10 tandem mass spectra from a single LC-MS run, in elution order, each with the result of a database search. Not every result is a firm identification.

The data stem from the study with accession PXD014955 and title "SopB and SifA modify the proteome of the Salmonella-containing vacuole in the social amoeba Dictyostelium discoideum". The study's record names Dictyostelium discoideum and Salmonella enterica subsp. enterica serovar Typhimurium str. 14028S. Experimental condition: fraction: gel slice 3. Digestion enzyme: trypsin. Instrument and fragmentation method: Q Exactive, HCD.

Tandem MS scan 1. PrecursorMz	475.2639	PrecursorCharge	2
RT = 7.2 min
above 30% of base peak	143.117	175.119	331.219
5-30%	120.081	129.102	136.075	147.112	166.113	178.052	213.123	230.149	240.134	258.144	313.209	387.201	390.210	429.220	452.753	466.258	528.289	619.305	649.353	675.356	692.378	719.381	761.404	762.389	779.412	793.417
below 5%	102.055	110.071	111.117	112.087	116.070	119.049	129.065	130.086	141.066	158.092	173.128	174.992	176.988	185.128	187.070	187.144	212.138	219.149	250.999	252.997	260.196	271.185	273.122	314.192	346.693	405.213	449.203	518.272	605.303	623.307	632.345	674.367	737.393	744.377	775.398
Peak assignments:
mz,ion
175.12,y1 +R
331.22,y2 +R
692.38,y5 +FVD
346.69,y5(2+)
779.41,y6 +S
390.21,y6(2+)
258.14,b2 +[+57.0215]-LS
405.21,b3 +F
619.31,b5 +VD
775.40,b6 +R
158.09,y1-NH3
313.21,y2-H2O
314.19,y2-NH3
429.22,y3-NH3
528.29,y4-NH3
674.37,y5-H2O
675.36,y5-NH3
761.40,y6-H2O
762.39,y6-NH3
240.13,b2-H2O
387.20,b3-H2O
143.12,a1
230.15,a2
466.26,precursor-H2O(2+)
449.20,SFVD internal
518.27,FVDR internal
112.09,Imm-R-NH3
120.08,Imm-F
Proposed peptides:
#1 [+57.0215]-LSFVDRR - probable
Protein's organism: Dictyostelium discoideum
Order not shown by the fragments: V4-D5

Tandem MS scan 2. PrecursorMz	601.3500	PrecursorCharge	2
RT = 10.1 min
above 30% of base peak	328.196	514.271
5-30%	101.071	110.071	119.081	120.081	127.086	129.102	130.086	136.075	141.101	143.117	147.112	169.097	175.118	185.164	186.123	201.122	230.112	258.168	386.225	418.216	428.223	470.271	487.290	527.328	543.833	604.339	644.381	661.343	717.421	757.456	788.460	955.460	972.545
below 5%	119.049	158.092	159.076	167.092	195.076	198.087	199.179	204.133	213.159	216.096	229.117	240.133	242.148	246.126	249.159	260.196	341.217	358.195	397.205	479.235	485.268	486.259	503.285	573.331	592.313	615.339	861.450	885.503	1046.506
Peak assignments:
mz,ion
175.12,y1 +R
604.34,y5
717.42,y6 +I
788.46,y7 +A
487.29,y8(2+) +K[+57.0215]
543.83,y9(2+) +I
229.12,b2 +DI
485.27,b4 +K[+57.0215]A
158.09,y1-NH3
397.21,b3-NH3
201.12,a2
Proposed peptides:
#1 DIK[+57.0215]AITLTNR - likely

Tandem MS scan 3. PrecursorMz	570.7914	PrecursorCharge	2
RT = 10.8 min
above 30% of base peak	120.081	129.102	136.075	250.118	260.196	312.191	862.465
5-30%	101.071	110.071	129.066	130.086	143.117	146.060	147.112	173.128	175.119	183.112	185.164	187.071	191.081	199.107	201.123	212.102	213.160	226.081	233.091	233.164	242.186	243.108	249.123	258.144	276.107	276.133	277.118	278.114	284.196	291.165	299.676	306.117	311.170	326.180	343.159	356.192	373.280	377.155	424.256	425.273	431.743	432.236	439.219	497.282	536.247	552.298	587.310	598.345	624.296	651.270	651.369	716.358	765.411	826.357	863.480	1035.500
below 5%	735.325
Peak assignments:
mz,ion
147.11,y1 +K
439.22,y3 +YE
552.30,y4 +L
651.37,y5 +V
765.41,y6 +N
862.47,y7 +P
431.74,y7(2+)
278.11,b2 +NY
129.10,y1-H2O
130.09,y1-NH3
258.14,y2-H2O
250.12,a2
311.17,PNV internal
424.26,PNVL internal
716.36,PNVLYE internal
136.08,Imm-Y
Proposed peptides:
#1 NYPNVLYEK picked at isotope +1 - confident
Protein's organism: Dictyostelium discoideum
Order not shown by the fragments: N1-Y2, Y7-E8

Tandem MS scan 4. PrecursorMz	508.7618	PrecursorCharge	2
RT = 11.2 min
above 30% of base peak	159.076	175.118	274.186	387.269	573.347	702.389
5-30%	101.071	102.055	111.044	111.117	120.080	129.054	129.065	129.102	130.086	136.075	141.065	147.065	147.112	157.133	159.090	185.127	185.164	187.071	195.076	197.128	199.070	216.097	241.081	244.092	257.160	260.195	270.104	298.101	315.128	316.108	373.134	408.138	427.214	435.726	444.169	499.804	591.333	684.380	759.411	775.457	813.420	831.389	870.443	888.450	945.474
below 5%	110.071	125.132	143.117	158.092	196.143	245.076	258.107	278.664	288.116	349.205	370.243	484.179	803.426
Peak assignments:
mz,ion
175.12,y1 +R
274.19,y2 +V
387.27,y3 +L
573.35,y4 +W
702.39,y5 +E
888.45,y6 +E[+57.0215]
945.47,y7 +G
129.07,b2 +AG
315.13,b3 +E[+57.0215]
444.17,b4 +E
158.09,y1-NH3
257.16,y2-NH3
370.24,y3-NH3
278.66,y4-NH3(2+)
684.38,y5-H2O
870.44,y6-H2O
435.73,y6-H2O(2+)
101.07,a2
216.10,GE[+57.0215]-CO internal
244.09,GE[+57.0215] internal
373.13,GE[+57.0215]E internal
102.06,Imm-E
159.09,Imm-W
Proposed peptides:
#1 AGE[+57.0215]EWLVR - likely
#2 [+57.0215]-AGEEWLVR - unlikely

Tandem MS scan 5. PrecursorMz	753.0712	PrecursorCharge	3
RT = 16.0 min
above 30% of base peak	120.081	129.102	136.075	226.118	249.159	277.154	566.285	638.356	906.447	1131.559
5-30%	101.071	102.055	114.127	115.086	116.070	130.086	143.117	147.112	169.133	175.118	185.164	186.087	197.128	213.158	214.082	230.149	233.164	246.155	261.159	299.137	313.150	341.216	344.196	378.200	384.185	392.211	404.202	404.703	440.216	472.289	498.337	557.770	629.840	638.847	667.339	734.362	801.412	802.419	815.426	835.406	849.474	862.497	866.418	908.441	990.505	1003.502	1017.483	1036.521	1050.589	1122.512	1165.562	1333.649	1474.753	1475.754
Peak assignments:
mz,ion
147.11,y1 +K
392.21,y4 +SAS
734.36,y7 +NDL
835.41,y8 +T
906.45,y9 +A
1131.56,y11 +PQ
566.29,y11(2+)
1474.75,y14 +PVF
277.15,b2 +LY
440.22,b3 +Y
129.10,y1-H2O
130.09,y1-NH3
1017.48,y10-NH3
557.77,y11-NH3(2+)
1003.50,b18-NH3(2+)
249.16,a2
169.13,PV-CO internal
197.13,PV internal
226.12,PQ internal
230.15,TK internal
344.20,PVF internal
378.20,YLT internal
472.29,KPVF internal
101.07,Imm-Q
120.08,Imm-F
136.08,Imm-Y
1475.75,y14 iso1
Proposed peptides:
#1 LYYLTKPVFPQATNDLSASK picked at isotope +1 - probable
Protein's organism: Dictyostelium discoideum
Order not shown by the fragments: L1-Y2, L4-K6, P7-F9, P10-Q11, N14-L16, S17-S19

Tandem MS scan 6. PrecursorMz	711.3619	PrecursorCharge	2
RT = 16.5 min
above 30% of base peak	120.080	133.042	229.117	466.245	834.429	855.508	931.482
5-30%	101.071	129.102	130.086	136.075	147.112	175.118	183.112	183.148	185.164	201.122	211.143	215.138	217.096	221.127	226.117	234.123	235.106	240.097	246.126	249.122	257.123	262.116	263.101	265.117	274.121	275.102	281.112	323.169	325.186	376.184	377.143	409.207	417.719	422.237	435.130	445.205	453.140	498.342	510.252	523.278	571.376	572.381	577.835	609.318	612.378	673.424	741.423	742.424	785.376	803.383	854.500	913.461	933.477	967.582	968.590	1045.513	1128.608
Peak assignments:
mz,ion
147.11,y1 +K
409.21,y3 +FD
510.25,y4 +T
609.32,y5 +V
834.43,y7 +PQ
417.72,y7(2+)
931.48,y8 +P
466.25,y8(2+)
229.12,b2 +ID
376.18,b3 +F
129.10,y1-H2O
130.09,y1-NH3
201.12,a2
221.13,TF-CO internal
226.12,PQ internal
234.12,FN-CO internal
235.11,DF-CO internal
249.12,TF internal
262.12,FN internal
263.10,DF internal
323.17,PPQ internal
325.19,PQV internal
377.14,DFN internal
422.24,PPQV internal
101.07,Imm-Q
120.08,Imm-F
Proposed peptides:
#1 IDFNPPQVTFDK picked at isotope +1 - confident
Protein's organism: Dictyostelium discoideum
Order not shown by the fragments: I1-D2, P6-Q7, F10-D11

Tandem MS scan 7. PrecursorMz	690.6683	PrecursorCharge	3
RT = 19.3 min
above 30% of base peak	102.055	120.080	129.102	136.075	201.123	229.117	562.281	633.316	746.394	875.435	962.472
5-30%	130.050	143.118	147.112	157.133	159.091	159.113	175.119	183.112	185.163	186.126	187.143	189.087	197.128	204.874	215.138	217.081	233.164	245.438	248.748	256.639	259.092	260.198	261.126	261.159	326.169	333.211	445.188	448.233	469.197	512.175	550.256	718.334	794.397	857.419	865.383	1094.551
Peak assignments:
mz,ion
147.11,y1 +K
333.21,y3 +SV
448.23,y4 +D
562.28,y5 +N
633.32,y6 +A
746.39,y7 +I
875.44,y8 +E
962.47,y9 +S
229.12,b2 +LD
550.26,b5 +TGY
865.38,b8 +SVE
129.10,y1-H2O
857.42,y8-H2O
718.33,b7-H2O
201.12,a2
189.09,DT-CO internal
217.08,DT internal
259.09,EE internal
445.19,SVEE internal
102.06,Imm-E
136.08,Imm-Y
Proposed peptides:
#1 LDTGYSVEELSEIANDSVK picked at isotope +1 - confident
Protein's organism: Dictyostelium discoideum
Order not shown by the fragments: L1-D2, T3-Y5, S6-E8, E9-L10, S17-V18

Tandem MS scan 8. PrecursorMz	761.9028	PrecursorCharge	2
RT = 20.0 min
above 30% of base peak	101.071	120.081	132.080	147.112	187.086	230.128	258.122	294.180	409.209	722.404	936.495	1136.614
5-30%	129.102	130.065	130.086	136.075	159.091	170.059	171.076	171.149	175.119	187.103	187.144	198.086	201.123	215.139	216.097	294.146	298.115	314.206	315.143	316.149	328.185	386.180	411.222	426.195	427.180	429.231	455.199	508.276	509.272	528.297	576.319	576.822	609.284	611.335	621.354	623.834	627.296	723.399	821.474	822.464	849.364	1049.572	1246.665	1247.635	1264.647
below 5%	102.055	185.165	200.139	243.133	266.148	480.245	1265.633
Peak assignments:
mz,ion
147.11,y1 +K
294.18,y2 +F
409.21,y3 +D
508.28,y4 +V
621.35,y5 +L
722.40,y6 +T
821.47,y7 +V
936.50,y8 +D
1136.61,y10 +SL
258.12,b2 +AW
386.18,b3 +Q
129.10,y1-H2O
130.09,y1-NH3
1246.67,y11-H2O
1247.64,y11-NH3
623.83,y11-H2O(2+)
455.20,b4-H2O
230.13,a2
187.14,TL-CO internal
198.09,QS-H2O internal
201.12,SL internal
215.14,TL internal
216.10,QS internal
314.21,VTL internal
315.14,WQ internal
316.15,SLD internal
328.19,LDV internal
429.23,LDVT internal
101.07,Imm-Q
120.08,Imm-F
159.09,Imm-W
Proposed peptides:
#1 AWQSLDVTLVDFK picked at isotope +1 - confident
Protein's organism: Dictyostelium discoideum
Order not shown by the fragments: A1-W2, S4-L5

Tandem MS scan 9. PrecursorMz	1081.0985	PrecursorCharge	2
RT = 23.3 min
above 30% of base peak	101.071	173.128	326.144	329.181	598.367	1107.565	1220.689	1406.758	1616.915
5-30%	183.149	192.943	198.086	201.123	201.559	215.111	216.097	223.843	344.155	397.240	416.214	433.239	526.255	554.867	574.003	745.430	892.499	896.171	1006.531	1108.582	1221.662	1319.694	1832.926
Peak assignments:
mz,ion
598.37,y5
745.43,y6 +F
892.50,y7 +F
1006.53,y8 +N
1220.69,y10 +IT
1406.76,y12 +SV
1616.92,y14 +PI
201.12,b2 +SI
329.18,b3 +Q
416.21,b4 +S
526.26,b5-H2O
173.13,a2
198.09,QS-H2O internal
216.10,QS internal
326.14,QSQ-H2O internal
344.16,QSQ internal
397.24,PISV internal
101.07,Imm-Q
Proposed peptides:
#1 SIQSQPISVITNFFPVQVR picked at isotope +1 - confident
Protein's organism: Dictyostelium discoideum
Order not shown by the fragments: S1-I2, P6-I7, S8-V9, I10-T11, P15-R19

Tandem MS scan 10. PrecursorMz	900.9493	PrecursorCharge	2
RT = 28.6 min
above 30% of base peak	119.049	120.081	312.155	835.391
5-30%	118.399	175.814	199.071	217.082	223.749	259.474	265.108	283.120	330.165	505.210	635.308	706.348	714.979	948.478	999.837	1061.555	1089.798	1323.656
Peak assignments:
mz,ion
635.31,y5
706.35,y6 +A
835.39,y7 +E
948.48,y8 +I
1061.56,y9 +L
1323.66,y11 +FD
217.08,b2 +DT
330.17,b3 +L
505.21,y4-NH3
199.07,b2-H2O
312.16,b3-H2O
120.08,Imm-F
Proposed peptides:
#1 DTLFFDLIEAIQC[+57.0215]SK picked at isotope +1 - confident
Protein's organism: Dictyostelium discoideum
Order not shown by the fragments: D1-T2, F5-D6, I11-K15